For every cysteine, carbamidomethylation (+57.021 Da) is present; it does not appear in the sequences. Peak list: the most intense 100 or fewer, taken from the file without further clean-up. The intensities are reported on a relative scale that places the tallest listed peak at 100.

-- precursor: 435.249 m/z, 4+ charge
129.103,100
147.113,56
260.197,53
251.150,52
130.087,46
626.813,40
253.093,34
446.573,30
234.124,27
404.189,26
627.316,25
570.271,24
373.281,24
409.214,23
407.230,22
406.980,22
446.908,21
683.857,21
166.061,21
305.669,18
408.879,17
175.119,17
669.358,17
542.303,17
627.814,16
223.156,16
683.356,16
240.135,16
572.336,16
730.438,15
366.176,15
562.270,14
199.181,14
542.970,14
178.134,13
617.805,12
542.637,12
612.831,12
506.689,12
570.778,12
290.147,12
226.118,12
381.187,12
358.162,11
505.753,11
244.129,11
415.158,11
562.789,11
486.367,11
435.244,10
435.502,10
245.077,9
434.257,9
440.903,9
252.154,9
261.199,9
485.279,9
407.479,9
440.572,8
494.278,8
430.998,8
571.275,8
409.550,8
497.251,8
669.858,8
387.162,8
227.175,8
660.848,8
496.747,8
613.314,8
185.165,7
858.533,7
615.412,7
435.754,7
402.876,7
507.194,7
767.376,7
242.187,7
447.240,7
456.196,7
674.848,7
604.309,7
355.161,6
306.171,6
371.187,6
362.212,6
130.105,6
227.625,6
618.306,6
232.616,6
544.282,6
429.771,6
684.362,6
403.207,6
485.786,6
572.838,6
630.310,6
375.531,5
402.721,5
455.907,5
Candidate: LHDKTGVEKDEIILK
Est. probability: 0.99
Competing matches: nothing close
Elemental formula: C77H132N20O25; Calculated mass: 1736.9672 Da; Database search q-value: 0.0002; Order taken from the database: G6-E8
Annotated peaks:
129.10 y(1)-H2O
130.09 y(1)-NH3
130.11 y(1)-H2O M+1
147.11 y(1)
223.16 a(2)
242.19 y(2)-H2O
251.15 b(2)
252.15 b(2) M+1
260.20 y(2)
261.20 y(2) M+1
358.16 int. DEI
366.18 b(3)
373.28 y(3)
381.19 int. HDK
406.98 y(14)⁴⁺
407.23 y(14)⁴⁺ M+1
407.48 y(14)⁴⁺ M+2
429.77 y(7)²⁺
431.00 prec-NH3⁴⁺
455.91 b(12)³⁺
485.28 y(8)-H2O²⁺
486.37 y(4)
494.28 b(4)
542.30 y(14)³⁺
542.64 y(14)³⁺ M+1
542.97 y(14)³⁺ M+2
572.34 y(10)²⁺
572.84 y(10)²⁺ M+1
615.41 y(5)
617.81 b(11)-H2O²⁺
618.31 b(11)-H2O²⁺ M+1
626.81 b(11)²⁺
627.32 b(11)²⁺ M+1
627.81 b(11)²⁺ M+2
674.85 b(12)-NH3²⁺
683.36 b(12)²⁺
683.86 b(12)²⁺ M+1
684.36 b(12)²⁺ M+2
730.44 y(6)
858.53 y(7)

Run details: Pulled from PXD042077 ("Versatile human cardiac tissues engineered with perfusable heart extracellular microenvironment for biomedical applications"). Origin (species): Sus scrofa domesticus. Decellularized porcine heart extracellular matrix (HEM) hydrogel, used as a scaffold for engineered human cardiac tissues, was profiled by bottom-up proteomics. The design tests reproducibility across production batches from one donor (A#1–A#3) and across different donor hearts (A, B, C). Recorded for this sample: material: decellularized heart extracellular matrix hydrogel. The peptides result from digestion with trypsin. Instrument and fragmentation method: Q Exactive HF, HCD.